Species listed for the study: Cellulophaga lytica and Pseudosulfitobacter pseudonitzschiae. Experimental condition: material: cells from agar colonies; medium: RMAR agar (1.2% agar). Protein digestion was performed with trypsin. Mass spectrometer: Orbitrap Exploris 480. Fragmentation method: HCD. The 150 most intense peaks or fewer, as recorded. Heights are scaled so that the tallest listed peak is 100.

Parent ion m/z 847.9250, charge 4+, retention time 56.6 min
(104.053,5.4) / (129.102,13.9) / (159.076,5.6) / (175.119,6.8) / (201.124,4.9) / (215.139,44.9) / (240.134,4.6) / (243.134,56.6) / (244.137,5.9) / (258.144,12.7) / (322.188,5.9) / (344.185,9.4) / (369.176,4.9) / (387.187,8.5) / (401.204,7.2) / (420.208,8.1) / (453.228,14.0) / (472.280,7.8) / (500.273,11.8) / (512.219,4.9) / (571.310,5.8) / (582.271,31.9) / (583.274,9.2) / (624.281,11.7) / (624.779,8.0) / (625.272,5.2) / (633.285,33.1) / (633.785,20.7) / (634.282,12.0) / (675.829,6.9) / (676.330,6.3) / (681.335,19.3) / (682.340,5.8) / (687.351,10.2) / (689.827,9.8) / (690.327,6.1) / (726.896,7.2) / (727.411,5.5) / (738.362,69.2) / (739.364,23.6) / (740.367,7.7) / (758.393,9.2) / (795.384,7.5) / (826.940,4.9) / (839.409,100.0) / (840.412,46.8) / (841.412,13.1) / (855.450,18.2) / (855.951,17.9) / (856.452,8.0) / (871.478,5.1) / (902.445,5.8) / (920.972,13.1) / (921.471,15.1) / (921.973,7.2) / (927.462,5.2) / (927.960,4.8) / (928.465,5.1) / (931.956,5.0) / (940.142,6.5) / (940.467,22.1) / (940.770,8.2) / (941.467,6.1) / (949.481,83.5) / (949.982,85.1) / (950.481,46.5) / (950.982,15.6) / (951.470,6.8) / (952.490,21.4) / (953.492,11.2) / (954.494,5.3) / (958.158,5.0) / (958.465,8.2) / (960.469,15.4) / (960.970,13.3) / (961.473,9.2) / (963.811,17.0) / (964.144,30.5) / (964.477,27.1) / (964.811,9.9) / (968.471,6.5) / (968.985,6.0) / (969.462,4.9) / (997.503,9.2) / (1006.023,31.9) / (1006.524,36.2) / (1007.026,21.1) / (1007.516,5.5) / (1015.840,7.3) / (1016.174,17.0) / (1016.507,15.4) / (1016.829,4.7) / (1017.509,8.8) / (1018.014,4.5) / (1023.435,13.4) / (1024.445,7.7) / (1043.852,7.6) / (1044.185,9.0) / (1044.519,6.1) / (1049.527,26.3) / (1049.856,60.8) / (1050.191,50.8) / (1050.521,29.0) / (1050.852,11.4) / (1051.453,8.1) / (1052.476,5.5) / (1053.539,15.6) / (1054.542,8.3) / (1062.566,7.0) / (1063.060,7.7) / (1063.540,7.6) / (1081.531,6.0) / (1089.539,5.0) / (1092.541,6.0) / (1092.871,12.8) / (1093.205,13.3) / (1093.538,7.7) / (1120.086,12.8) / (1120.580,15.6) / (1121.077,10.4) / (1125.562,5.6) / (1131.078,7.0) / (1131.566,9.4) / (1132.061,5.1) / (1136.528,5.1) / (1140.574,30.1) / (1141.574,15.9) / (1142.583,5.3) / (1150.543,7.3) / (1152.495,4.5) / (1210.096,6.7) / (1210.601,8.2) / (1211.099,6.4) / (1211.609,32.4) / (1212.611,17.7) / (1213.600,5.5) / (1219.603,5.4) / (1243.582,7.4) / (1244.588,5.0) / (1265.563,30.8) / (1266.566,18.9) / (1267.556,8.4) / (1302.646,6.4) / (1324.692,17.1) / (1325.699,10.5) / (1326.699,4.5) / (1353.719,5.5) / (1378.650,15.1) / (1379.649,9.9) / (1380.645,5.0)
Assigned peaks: y1 (175.119) | y2 (322.188) | y3 (453.228) | y4 (582.271) | y5 (681.335) | y6 (738.362) | y7 (839.409) | y7++ (420.208) | y8 (952.490) | y9 (1053.539) | y10 (1140.574) | y11 (1211.609) | y12 (1324.692) | y13++ (726.896) | y15++ (826.940) | y16++ (855.450) | y17++ (920.972) | y18++ (949.481) | y19++ (1006.023) | y20++ (1062.566) | y21++ (1120.086) | y28+++ (963.811) | y30+++ (1015.840) | y31+++ (1049.527) | y32+++ (1092.541) | b2 (243.134) | b3 (344.185) | b4 (401.204) | b5 (500.273) | b6 (571.310) | b12 (1150.543) | b13 (1265.563) | b14 (1378.650) | b22++ (1089.539) | y18-H2O++ (940.467) | y19-NH3++ (997.503) | b25-H2O++ (1210.096) | a2 (215.139) | a5 (472.280) | TG internal (159.076) | EK-H2O internal (240.134) | EK internal (258.144) | ETGV internal (387.187) | imm. M (104.053) | b2 M+1 (244.137) | y4 M+1 (583.274) | y5 M+1 (682.340) | y6 M+1 (739.364) | y6 M+2 (740.367) | y7 M+1 (840.412) | y7 M+2 (841.412) | y16++ M+1 (855.951) | y16++ M+2 (856.452) | y17++ M+1 (921.471) | y17++ M+2 (921.973) | y18++ M+1 (949.982) | y18++ M+2 (950.481) | y18++ M+3 (950.982) | y8 M+1 (953.492) | y8 M+2 (954.494) | y28+++ M+1 (964.144) | y28+++ M+2 (964.477) | y28+++ M+3 (964.811) | y19++ M+1 (1006.524) | y19++ M+2 (1007.026) | y30+++ M+1 (1016.174) | y30+++ M+2 (1016.507) | y31+++ M+1 (1049.856) | y31+++ M+2 (1050.191) | y31+++ M+3 (1050.521) | y9 M+1 (1054.542) | y20++ M+1 (1063.060) | y32+++ M+1 (1092.871) | y32+++ M+2 (1093.205) | y32+++ M+3 (1093.538) | y21++ M+1 (1120.580) | y21++ M+2 (1121.077) | y10 M+1 (1141.574) | y10 M+2 (1142.583) | b25-H2O++ M+1 (1210.601) | b25-H2O++ M+2 (1211.099) | y11 M+1 (1212.611) | b13 M+1 (1266.566) | y12 M+1 (1325.699) | y12 M+2 (1326.699) | b14 M+1 (1379.649) | b14 M+2 (1380.645)
Match: IETGVANTGDAVDIIGMGAEKLASTITGVEMFR plus a sodium ion in place of a proton (+21.982 Da), site not determined, fairly high, 90%
Precursor neutral mass: 3387.671 Da